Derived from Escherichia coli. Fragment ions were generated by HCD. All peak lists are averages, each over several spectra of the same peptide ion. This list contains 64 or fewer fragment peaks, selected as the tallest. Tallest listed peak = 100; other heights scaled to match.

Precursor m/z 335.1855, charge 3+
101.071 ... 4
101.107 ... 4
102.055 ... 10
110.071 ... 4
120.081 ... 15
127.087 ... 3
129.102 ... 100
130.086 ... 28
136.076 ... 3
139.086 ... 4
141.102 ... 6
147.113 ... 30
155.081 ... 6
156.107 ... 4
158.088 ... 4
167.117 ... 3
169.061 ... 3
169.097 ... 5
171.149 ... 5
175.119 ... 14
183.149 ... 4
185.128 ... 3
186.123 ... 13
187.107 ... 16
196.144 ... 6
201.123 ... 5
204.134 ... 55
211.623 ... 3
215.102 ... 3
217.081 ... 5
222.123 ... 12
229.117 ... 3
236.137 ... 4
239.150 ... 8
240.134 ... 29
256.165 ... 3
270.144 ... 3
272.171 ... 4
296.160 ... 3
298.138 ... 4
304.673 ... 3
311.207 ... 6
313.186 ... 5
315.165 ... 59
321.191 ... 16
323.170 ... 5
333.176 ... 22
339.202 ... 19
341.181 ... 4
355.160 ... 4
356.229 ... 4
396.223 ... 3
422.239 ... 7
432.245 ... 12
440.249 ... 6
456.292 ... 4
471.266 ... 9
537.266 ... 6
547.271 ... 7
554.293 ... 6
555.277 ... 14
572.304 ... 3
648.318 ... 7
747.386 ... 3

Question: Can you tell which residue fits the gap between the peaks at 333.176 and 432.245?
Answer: Spacing 99.069 -> valine (V), residue mass 99.068.

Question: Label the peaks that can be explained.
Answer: [(147.113, "y1 +K"), (204.134, "y2 +G"), (333.176, "y3 +E"), (432.245, "y4 +V"), (547.271, "y5 +D"), (648.318, "y6 +T"), (747.386, "y7 +V"), (356.229, "b3 +QKV"), (572.304, "b5 +TD"), (129.102, "y1-18"), (130.086, "y1-17"), (186.123, "y2-18"), (187.107, "y2-17"), (315.165, "y3-18"), (158.088, "y3-18^2+"), (239.150, "b2-18"), (240.134, "b2-17"), (120.081, "b2-18^2+"), (339.202, "b3-17"), (440.249, "b4-17"), (554.293, "b5-18"), (555.277, "b5-17"), (101.071, "a1"), (201.123, "int. VT"), (215.102, "int. DV"), (217.081, "int. TD"), (229.117, "int. VE"), (101.107, "immonium K"), (102.055, "immonium E")]

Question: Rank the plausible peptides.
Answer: {"QKVTDVEGK": "99%"}